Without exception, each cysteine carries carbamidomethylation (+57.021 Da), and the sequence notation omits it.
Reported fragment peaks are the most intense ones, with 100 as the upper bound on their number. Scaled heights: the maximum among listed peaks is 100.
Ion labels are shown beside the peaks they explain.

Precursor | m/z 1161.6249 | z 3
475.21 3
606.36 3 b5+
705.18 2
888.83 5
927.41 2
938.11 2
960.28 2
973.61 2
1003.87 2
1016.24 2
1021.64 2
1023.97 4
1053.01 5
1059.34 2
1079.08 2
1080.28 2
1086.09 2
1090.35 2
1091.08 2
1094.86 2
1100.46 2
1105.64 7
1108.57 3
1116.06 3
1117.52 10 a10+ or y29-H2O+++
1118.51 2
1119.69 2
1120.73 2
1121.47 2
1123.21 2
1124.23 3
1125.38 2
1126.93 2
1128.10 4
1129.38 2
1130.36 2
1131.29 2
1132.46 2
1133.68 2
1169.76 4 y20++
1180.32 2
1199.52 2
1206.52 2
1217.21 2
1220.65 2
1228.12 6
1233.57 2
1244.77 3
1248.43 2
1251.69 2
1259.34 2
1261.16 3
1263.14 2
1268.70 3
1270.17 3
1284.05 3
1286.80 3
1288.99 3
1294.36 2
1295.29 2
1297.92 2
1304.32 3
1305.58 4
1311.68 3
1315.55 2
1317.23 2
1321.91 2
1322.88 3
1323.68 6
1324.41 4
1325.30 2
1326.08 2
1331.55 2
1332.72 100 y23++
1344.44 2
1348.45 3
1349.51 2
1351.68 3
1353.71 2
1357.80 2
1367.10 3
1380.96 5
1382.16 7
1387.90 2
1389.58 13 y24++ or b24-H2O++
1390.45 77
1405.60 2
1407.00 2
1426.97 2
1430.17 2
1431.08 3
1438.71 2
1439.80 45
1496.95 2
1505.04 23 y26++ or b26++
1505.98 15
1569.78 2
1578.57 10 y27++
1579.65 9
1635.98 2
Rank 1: DVLFMVDPIDEYAVTQLKEFEGKKLVNITK (prob. 90%)
Modifications: none
Molecular formula: C160H256N36O48S
Mass error: +3.2 ppm
Explained intensity: 30%
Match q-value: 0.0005
From protein: Heat shock protein 90 homolog (swo1, P41887)
Order taken from the database: D1-L3, F4-M5, V6-D7, P8-D10, E11-K30

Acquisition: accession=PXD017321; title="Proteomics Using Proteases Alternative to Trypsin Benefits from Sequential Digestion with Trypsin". Derived from Schizosaccharomyces pombe OY26. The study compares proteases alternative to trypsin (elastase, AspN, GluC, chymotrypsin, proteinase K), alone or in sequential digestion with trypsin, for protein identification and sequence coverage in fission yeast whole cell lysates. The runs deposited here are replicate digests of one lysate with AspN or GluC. Conditions of this sample: strain: oy26; material: whole cell lysate; extract: in-gel digest with AspN. The peptides come from proteins digested with Asp-N. How were the spectra acquired? On LTQ Orbitrap Elite, using CID. Fragment masses are of low resolution, good to about 0.5 m/z.